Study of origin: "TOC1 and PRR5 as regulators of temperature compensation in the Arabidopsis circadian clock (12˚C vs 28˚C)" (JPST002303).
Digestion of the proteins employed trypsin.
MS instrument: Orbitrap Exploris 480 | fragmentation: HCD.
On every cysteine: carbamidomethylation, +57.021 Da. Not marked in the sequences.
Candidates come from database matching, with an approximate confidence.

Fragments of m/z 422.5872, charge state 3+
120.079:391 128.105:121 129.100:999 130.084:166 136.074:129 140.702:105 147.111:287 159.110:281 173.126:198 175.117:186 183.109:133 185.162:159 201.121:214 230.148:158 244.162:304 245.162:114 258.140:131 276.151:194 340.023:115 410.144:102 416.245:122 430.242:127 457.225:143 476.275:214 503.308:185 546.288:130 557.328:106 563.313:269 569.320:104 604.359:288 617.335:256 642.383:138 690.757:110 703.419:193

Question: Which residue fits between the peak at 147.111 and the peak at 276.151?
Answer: Gap 129.040: glutamate (E), residue mass 129.043.

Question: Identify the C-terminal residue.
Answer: The residue is lysine (K).

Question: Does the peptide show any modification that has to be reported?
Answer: No, nothing to report.

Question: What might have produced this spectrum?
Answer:
1) KSVTFVTKVEK [99%]

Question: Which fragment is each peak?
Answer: 120.079 [Imm-F] | 129.100 [y(1)-H2O] | 130.084 [y(1)-NH3] | 147.111 [y(1)] | 258.140 [y(2)-H2O] | 276.151 [y(2)] | 416.245 [b(4)] | 476.275 [y(8) 2+] | 503.308 [y(4)] | 546.288 [b(5)-NH3] | 563.313 [b(5)] | 569.320 [y(10) 2+] | 604.359 [y(5)] | 703.419 [y(6)]